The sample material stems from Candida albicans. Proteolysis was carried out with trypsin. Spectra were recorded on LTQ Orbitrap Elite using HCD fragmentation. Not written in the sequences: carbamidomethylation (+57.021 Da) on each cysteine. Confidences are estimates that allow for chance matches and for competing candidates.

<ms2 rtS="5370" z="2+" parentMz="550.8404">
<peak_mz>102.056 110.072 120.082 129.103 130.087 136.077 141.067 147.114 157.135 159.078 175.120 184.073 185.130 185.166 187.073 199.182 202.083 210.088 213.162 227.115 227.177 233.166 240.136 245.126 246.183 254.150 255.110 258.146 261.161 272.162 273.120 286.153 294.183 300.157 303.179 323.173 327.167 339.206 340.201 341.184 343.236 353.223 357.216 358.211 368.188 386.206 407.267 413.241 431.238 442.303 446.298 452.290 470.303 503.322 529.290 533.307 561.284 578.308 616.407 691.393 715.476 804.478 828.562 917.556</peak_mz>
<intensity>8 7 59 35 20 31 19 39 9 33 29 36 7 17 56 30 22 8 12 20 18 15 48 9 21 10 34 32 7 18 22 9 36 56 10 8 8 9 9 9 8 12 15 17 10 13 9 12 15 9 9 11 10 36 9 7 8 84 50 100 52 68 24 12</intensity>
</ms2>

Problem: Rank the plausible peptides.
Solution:
1. GGSALVLGSIVK - very high, 99%

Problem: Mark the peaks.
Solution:
| m/z | ion |
|---|---|
| 715.48 | y7+ |
| 616.41 | y6+ |
| 240.14 | int LGS-H2O |
| 147.11 | y1+ |
| 184.07 | b3-H2O+ |
| 503.32 | y5+ |
| 129.10 | y1-H2O+ |
| 255.11 | b4-H2O+ |
| 258.15 | int LGS |
| 828.56 | y8+ |
| 273.12 | b4+ |
| 202.08 | b3+ |
| 246.18 | y2+ |
| 130.09 | y1-NH3+ |
| 272.16 | int SAL |
| 358.21 | a5+ |
| 357.22 | int VLGS |
| 386.21 | b5+ |
| 254.15 | int SAL-H2O |
| 245.13 | a4+ |
| 446.30 | y4+ |

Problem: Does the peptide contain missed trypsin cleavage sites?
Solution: The peptide contains none.

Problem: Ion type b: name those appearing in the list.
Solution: b3, b4 and b5.

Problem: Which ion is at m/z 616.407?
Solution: For m/z 616.407, the assignment is y6+: the last 6 residues (LGSIVK), charge 1+.